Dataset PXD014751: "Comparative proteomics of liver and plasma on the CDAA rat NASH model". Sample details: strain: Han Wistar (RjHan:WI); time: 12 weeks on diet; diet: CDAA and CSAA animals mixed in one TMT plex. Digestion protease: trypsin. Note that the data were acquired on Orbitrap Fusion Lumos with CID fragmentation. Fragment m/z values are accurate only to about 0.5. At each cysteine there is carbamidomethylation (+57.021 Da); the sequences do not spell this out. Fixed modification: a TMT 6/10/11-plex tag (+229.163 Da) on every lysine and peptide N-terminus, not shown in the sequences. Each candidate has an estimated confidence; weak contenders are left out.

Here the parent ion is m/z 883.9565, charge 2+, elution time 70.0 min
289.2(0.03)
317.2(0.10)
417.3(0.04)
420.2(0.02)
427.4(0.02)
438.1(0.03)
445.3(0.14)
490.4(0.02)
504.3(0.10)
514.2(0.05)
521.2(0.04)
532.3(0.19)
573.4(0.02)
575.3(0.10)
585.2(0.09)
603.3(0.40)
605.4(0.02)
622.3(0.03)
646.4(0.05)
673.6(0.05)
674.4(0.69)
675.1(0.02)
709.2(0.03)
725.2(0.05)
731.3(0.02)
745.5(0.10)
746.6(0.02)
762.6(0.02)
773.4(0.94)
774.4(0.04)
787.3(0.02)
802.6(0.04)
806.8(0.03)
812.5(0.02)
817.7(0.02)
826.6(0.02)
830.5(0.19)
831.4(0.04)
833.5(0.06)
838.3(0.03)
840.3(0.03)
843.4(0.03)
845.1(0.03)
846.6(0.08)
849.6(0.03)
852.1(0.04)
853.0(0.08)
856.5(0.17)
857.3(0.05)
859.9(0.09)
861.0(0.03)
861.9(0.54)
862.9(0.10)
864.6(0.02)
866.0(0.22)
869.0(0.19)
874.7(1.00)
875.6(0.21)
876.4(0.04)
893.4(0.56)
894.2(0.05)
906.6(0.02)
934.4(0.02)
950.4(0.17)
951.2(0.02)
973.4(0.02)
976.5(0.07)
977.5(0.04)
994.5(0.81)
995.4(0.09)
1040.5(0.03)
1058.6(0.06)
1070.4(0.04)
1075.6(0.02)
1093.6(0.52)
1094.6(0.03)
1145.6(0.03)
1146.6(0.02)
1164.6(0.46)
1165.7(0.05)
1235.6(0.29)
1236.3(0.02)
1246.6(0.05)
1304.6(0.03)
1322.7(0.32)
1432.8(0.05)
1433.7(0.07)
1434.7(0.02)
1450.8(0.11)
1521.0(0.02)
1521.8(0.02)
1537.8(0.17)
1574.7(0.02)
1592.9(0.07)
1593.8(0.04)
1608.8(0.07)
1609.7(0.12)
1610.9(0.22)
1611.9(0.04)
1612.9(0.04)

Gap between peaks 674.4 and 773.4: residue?
Gap: 99.0 | Match: valine (V) | Residue mass: 99.1

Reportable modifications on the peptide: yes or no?
The answer is no.

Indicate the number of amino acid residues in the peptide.
It has 16 residues.

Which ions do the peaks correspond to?
- 420.2: y4
- 521.2: y5 +T
- 622.3: y6 +T
- 893.4: y9 +PSS
- 994.5: y10 +T
- 1093.6: y11 +V
- 1164.6: y12 +A
- 1235.6: y13 +A
- 1322.7: y14 +S
- 1450.8: y15 +Q
- 317.2: b1 +S
- 445.3: b2 +Q
- 532.3: b3 +S
- 603.3: b4 +A
- 674.4: b5 +A
- 773.4: b6 +V
- 1058.6: b9 +TPS
- 1145.6: b10 +S
- 1246.6: b11 +T
- 1434.7: b13 +TS
- 1521.8: b14 +S
- 1592.9: b15 +A
- 976.5: y10-H2O
- 1075.6: y11-H2O
- 1304.6: y14-H2O
- 1432.8: y15-H2O
- 1433.7: y15-NH3
- 427.4: b2-H2O
- 585.2: b4-H2O
- 856.5: b7-H2O
- 1040.5: b9-H2O
- 1574.7: b15-H2O
- 289.2: a1
- 417.3: a2
- 575.3: a4
- 646.4: a5
- 745.5: a6
- 504.3: a3 or y5-NH3
- 774.4: b6 iso1
- 894.2: y9 iso1
- 995.4: y10 iso1
- 1094.6: y11 iso1
- 1165.7: y12 iso1
- 1593.8: b15 iso1

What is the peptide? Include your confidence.
SQSAAVTPSSTTSSAR (prob. 0.99)

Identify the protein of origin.
Proteasomal ubiquitin receptor ADRM1 (Adrm1, Q9JMB5), residues 211 to 226.

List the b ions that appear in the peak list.
b1, b2, b3, b4, b5, b6, b9, b10, b11, b13, b14 and b15.

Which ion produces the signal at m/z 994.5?
The signal at m/z 994.5 corresponds to y10, namely the last 10 residues (TPSSTTSSAR), charge 1+.

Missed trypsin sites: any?
No missed cleavages.